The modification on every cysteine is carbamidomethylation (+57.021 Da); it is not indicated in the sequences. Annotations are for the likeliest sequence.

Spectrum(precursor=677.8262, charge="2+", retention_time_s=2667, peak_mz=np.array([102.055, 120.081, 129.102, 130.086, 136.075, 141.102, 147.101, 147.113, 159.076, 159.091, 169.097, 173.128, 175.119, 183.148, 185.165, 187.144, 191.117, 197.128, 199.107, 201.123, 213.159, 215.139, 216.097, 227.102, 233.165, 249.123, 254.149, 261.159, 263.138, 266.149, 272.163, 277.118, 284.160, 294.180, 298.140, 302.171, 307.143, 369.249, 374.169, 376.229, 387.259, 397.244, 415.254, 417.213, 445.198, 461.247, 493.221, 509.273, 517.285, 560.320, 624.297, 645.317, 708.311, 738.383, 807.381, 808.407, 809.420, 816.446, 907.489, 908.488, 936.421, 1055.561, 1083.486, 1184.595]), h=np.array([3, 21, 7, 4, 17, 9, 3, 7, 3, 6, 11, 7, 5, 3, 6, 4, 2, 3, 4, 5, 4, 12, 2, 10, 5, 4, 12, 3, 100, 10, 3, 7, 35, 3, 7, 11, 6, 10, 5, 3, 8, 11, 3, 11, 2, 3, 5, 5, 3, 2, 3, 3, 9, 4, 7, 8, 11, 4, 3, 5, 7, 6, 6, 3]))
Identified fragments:
120.081  Imm-F
254.149  b3-H2O
708.311  y5
936.421  y7
147.113  y1
807.381  y6
129.102  y1-H2O
1083.486  y8
307.143  y2
159.091  Imm-W
493.221  y3
130.086  y1-NH3
159.076  b2
102.055  Imm-E
272.163  b3
Top candidate: ASLFEVSQWCK - confident
Calculated mass: 1353.6387 Da
Intensity explained: 21%
Backbone bonds with an ion: 8 of 10
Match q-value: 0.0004
Precursor neutral mass: 1353.638 Da
Order taken from the database: A1-S2, S7-Q8

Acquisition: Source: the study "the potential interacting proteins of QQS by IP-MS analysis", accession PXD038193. Sample from Arabidopsis thaliana. Digestion: trypsin. Fragmentation by HCD; spectra measured on LTQ.